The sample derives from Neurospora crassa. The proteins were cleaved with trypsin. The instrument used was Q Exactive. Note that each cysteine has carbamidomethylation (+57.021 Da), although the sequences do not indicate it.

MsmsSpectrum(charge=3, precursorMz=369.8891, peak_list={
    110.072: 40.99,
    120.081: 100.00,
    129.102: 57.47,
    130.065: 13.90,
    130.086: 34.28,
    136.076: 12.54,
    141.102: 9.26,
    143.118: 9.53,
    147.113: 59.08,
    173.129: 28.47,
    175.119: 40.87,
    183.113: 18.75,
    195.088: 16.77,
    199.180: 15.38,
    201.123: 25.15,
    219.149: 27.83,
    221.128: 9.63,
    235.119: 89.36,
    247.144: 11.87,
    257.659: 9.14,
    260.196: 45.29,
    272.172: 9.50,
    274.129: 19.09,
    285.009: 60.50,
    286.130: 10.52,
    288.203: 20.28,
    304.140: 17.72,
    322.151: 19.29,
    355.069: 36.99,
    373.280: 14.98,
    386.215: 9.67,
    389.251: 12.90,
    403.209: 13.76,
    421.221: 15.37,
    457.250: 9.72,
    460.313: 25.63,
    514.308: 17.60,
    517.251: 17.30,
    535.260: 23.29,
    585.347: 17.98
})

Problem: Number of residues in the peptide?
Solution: The peptide has 10 residues.

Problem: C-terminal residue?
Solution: Lysine, written K.

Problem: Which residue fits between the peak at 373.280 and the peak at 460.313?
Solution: The two peaks differ by 87.033; this matches serine (S), residue mass 87.032.

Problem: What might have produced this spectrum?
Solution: HPSVNLSILK
Est. probability: 0.99

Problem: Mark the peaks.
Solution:
110.072  Imm-H
129.102  y1-H2O
130.086  y1-NH3
147.113  y1
235.119  b2
260.196  y2
304.140  b3-H2O
322.151  b3
373.280  y3
403.209  b4-H2O
421.221  b4
460.313  y4
517.251  b5-H2O
535.260  b5

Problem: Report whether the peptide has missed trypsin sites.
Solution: No, none.

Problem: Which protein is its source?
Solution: NADP-specific glutamate dehydrogenase (gdh, P00369), residues 84 to 93.

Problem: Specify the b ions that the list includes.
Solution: b2, b3, b4 and b5.